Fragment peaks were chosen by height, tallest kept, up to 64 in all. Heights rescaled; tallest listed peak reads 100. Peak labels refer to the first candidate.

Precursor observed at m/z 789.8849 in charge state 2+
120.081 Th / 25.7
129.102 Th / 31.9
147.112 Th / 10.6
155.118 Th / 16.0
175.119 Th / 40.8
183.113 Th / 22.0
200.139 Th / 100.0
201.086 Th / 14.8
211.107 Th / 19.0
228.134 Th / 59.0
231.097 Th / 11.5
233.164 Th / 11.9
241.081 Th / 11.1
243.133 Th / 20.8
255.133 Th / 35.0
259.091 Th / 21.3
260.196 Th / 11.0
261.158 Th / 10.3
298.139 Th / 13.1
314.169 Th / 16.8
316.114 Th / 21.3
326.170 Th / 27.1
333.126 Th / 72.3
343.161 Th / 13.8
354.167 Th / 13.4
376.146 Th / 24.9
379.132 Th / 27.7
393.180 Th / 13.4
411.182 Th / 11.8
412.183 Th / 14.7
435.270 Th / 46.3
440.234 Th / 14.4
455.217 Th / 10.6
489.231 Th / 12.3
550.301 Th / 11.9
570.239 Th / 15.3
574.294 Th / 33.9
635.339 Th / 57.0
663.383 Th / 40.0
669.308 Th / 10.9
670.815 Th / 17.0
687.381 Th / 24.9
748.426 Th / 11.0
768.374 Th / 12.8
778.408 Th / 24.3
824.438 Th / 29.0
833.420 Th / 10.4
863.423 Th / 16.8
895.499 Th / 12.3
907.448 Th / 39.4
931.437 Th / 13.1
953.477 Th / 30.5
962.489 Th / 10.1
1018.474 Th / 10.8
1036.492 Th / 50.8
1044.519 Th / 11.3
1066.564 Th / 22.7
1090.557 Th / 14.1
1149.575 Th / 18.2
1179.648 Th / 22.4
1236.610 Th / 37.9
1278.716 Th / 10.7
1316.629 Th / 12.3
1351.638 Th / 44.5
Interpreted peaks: 175.119 is y1 +R | 435.270 is y3 +FL | 550.301 is y4 +D | 663.383 is y5 +L | 778.408 is y6 +D | 907.448 is y7 +E | 1036.492 is y8 +E | 1149.575 is y9 +L | 1236.610 is y10 +S | 1351.638 is y11 +D | 228.134 is b2 +NL | 343.161 is b3 +D | 1018.474 is y8-H2O | 211.107 is b2-NH3 | 412.183 is b4-H2O | 200.139 is a2 | 120.081 is Imm-F
Peptide call: NLDSLEEDLDFLR
Chance of being right: 99%
Other possibilities: none close
Observed mass: 1577.755 Da | Stretches of unproven order: N1-L2, F11-L12

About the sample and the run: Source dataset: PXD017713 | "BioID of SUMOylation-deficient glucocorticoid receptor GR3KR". The sample analysed here came from Homo sapiens. Sample conditions: strain: Flp-In 293 T-REx; material: cells; genotype: BirA*-GR3KR SUMOylation-deficient glucocorticoid receptor (K277,293,703R), tetracycline-inducible; treatment: dexamethasone; time: 6 h; extract: Strep-Tactin biotin pull-down. Digested with trypsin. Fragmentation was carried out by HCD, with LTQ Orbitrap Elite as the instrument.